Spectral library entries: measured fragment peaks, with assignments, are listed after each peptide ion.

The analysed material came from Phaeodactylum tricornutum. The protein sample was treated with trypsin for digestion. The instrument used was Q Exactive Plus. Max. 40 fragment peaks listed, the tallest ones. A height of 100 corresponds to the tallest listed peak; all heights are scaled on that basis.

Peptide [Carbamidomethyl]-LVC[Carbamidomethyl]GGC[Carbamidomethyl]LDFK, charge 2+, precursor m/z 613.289
86.097 : 26 [imm. L/I]
87.056 : 3
98.097 : 5
101.071 : 4
102.055 : 3
110.071 : 6
120.081 : 10 [imm. F]
129.102 : 15 [y1-H2O]
130.086 : 5 [y1-NH3]
133.043 : 5 [imm. C(cam)]
136.075 : 20
141.102 : 2
143.118 : 100 [a1]
145.097 : 2
147.112 : 9 [y1]
159.076 : 3
159.091 : 5
169.169 : 3
175.118 : 5
197.164 : 11
218.059 : 3 [internal C[Carbamidomethyl]G]
242.185 : 67 [a2]
270.180 : 9 [b2]
275.080 : 7 [internal C[Carbamidomethyl]GG]
294.180 : 13 [y2]
389.147 : 2 [internal C[Carbamidomethyl]LD]
409.207 : 6 [y3]
435.110 : 6 [internal C[Carbamidomethyl]GGC[Carbamidomethyl]]
503.187 : 2
520.205 : 3
522.291 : 3 [y4]
543.312 : 5
548.192 : 2
663.220 : 8
703.342 : 3
739.339 : 3 [y6]
796.361 : 11 [y7]
939.366 : 4 [y8-NH3]
956.393 : 28 [y8]
1055.459 : 6 [y9]
Assignment confidence: 90%

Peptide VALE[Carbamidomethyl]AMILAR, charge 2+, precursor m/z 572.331
84.045 : 9
84.081 : 9
86.097 : 100 [imm. L/I]
101.071 : 8
102.055 : 4
110.072 : 7
120.081 : 17
129.102 : 13
136.075 : 7
143.118 : 26 [a2]
147.113 : 5
157.133 : 11 [internal AL-CO]
159.076 : 23
171.112 : 29 [b2]
175.119 : 18 [y1]
177.102 : 8
185.129 : 6 [internal AL]
185.165 : 4
187.144 : 52
199.180 : 5
215.138 : 17
244.165 : 4
246.155 : 6 [y2]
261.155 : 5
272.159 : 9 [internal LE[Carbamidomethyl]-CO]
286.176 : 7
300.155 : 11 [internal LE[Carbamidomethyl]]
359.240 : 10 [y3]
371.192 : 12 [internal ALE[Carbamidomethyl]]
374.239 : 6
472.323 : 8 [y4]
603.365 : 17 [y5]
614.312 : 4
674.401 : 51 [y6]
744.426 : 6
785.432 : 7
860.464 : 31 [y7]
928.545 : 10
973.547 : 16 [y8]
1044.586 : 9 [y9]
Assignment confidence: 90%

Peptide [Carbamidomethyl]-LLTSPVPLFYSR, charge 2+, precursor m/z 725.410
110.071 : 4
120.080 : 9 [imm. F]
129.102 : 5
136.075 : 4 [imm. Y]
143.117 : 100 [a1]
157.133 : 2
169.133 : 4 [internal PV-CO]
171.075 : 2
171.112 : 2 [b1]
175.118 : 8 [y1]
183.148 : 2 [internal PL-CO]
185.127 : 3
197.127 : 3 [internal PV]
207.111 : 4
211.143 : 3 [internal PL]
211.179 : 5
215.138 : 4 [internal LT]
239.174 : 2
256.200 : 90 [a2]
284.160 : 3 [internal SPV]
284.195 : 18 [b2]
358.210 : 4 [internal PLF]
367.232 : 6 [b3-H2O]
385.244 : 6 [b3]
391.711 : 2 [y6^2+]
425.212 : 2 [y3]
426.267 : 2
454.263 : 4 [b4-H2O]
572.278 : 2 [y4]
765.388 : 5 [y6-NH3]
782.414 : 22 [y6]
881.483 : 2 [y7]
978.535 : 39 [y8]
1038.467 : 2
1065.566 : 20 [y9]
1122.586 : 2
1149.605 : 2
1166.614 : 57 [y10]
1261.687 : 2 [y11-H2O]
1279.697 : 7 [y11]
Assignment confidence: 85%

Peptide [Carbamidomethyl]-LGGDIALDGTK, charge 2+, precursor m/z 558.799
84.045 : 1
84.081 : 3 [imm. K-NH3]
86.097 : 22 [imm. L/I]
87.056 : 2
98.097 : 8
110.072 : 1
120.081 : 1
127.123 : 1
129.102 : 6 [y1-H2O]
130.086 : 2 [y1-NH3]
136.075 : 2
143.118 : 100 [a1]
147.113 : 4 [y1]
175.118 : 1
183.113 : 3
185.128 : 2 [internal IA]
200.139 : 4 [a2]
201.123 : 1
228.134 : 7 [b2]
240.134 : 3
248.160 : 1 [y2]
285.155 : 1 [b3]
286.140 : 2 [internal GDI]
300.156 : 1 [internal DIA]
305.181 : 14 [y3]
315.166 : 2
355.161 : 7
357.176 : 2 [internal GDIA]
386.205 : 1
400.182 : 5 [b4]
414.197 : 3
420.208 : 8 [y4]
533.292 : 7 [y5]
604.329 : 12 [y6]
717.412 : 6 [y7]
832.436 : 2 [y8]
889.461 : 8 [y9]
928.474 : 2 [y10-H2O]
946.483 : 18 [y10]
958.481 : 4
Assignment confidence: 85%